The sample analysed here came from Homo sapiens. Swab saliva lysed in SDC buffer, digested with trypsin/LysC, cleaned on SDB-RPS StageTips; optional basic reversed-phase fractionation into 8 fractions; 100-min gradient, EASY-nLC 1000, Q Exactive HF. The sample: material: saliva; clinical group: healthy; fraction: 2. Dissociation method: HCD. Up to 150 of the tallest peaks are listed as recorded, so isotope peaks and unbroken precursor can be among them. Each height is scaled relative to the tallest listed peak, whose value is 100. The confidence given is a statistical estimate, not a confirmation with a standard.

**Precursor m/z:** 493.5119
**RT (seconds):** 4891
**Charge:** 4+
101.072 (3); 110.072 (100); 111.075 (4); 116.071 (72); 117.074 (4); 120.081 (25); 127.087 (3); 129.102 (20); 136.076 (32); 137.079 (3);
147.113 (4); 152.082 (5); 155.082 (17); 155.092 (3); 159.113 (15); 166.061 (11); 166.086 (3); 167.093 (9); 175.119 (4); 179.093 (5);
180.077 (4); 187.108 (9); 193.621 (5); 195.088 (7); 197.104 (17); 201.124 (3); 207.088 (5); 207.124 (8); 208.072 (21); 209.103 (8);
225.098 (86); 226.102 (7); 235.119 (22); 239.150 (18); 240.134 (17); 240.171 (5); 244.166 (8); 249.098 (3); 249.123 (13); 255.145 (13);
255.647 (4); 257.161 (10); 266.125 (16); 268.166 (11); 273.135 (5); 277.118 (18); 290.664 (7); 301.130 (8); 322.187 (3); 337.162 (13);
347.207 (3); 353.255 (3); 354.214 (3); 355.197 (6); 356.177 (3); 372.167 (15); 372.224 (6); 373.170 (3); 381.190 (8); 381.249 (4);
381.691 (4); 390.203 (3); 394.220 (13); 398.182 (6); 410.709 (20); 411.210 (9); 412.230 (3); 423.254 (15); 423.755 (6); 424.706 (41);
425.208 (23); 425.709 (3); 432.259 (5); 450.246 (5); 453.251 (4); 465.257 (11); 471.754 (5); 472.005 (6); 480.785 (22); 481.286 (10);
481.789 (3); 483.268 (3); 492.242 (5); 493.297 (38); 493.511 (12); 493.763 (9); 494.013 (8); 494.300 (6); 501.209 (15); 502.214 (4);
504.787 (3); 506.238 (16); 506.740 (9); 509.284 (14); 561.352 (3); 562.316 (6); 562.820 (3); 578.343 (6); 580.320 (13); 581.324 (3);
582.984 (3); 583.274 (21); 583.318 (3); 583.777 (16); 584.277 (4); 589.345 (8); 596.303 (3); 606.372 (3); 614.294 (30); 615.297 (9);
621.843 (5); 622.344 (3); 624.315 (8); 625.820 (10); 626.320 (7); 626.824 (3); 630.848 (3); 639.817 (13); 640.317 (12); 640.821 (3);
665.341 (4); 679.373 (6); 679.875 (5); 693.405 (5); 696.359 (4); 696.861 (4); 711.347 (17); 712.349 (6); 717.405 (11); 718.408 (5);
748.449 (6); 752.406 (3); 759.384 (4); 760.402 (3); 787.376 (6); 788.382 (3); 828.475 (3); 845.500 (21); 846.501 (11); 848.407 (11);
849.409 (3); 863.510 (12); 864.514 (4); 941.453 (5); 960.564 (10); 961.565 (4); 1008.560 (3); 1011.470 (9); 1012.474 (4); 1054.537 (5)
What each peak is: y1 116.071, y2 244.166, y3 372.224, y4 509.284, y4 2+ 255.145, y5 580.320, y5 2+ 290.664, y6 693.405, y6 2+ 347.207, y8 863.510, y8 2+ 432.259, y9 960.564, y9 2+ 480.785, y10 2+ 562.316, y11 2+ 630.848, y12 2+ 679.373, y12 3+ 453.251, y15 3+ 582.984, y16 4+ 471.754, b2 225.098, b3 372.167, b4 501.209, b5 614.294, b6 711.347, b6 2+ 356.177, b7 848.407, b7 2+ 424.706, b8 1011.470, b8 2+ 506.238, b10 2+ 583.274, b11 2+ 639.817, b12 2+ 696.359, y3-H2O 354.214, y3-NH3 355.197, b2-H2O 207.088, a2 197.104, parent 4+ 493.511, int(PG-CO) 127.087, int(PG) 155.082, int(PH-CO) 207.124, int(AH) 209.103, int(PH) 235.119, int(FE-CO) 249.123, int(QK) 257.161, int(HQ) 266.125, int(PGL) 268.166, int(HY-CO) 273.135, int(FE) 277.118, int(HY) 301.130, int(LAH) 322.187, int(AHQ) 337.162, int(PGLL) 381.249, int(FEL) 390.203, int(HQK) 394.220, int(PHY) 398.182, int(LAHQ) 450.246, int(AHQK) 465.257, int(PGLLAH) 589.345, int(PHYPGL) 665.341, imm(Q) 101.072, imm(H) 110.072, imm(F) 120.081, imm(Y) 136.076, imm(H) M+1 111.075, y1 M+1 117.074, imm(Y) M+1 137.079, b2 M+1 226.102, y4 2+ M+1 255.647, b3 M+1 373.170, b7 2+ M+1 425.208, b7 2+ M+2 425.709, y16 4+ M+1 472.005, y9 2+ M+1 481.286, y9 2+ M+2 481.789, parent 4+ M+1 493.763, parent 4+ M+2 494.013, b4 M+1 502.214, b8 2+ M+1 506.740, y10 2+ M+1 562.820, y5 M+1 581.324, y15 3+ M+1 583.318, b10 2+ M+1 583.777, b10 2+ M+2 584.277, b5 M+1 615.297, b11 2+ M+1 640.317, b11 2+ M+2 640.821, y12 2+ M+1 679.875, b12 2+ M+1 696.861, b6 M+1 712.349, b7 M+1 849.409, y8 M+1 864.514, y9 M+1 961.565, b8 M+1 1012.474
Possible identities: {"SHFELPHYPGLLAHQKP": "99%"}
Elemental formula: C93H135N25O23
Monoisotopic mass: 1970.0163 Da
Explained intensity: 72%
Order taken from the database: none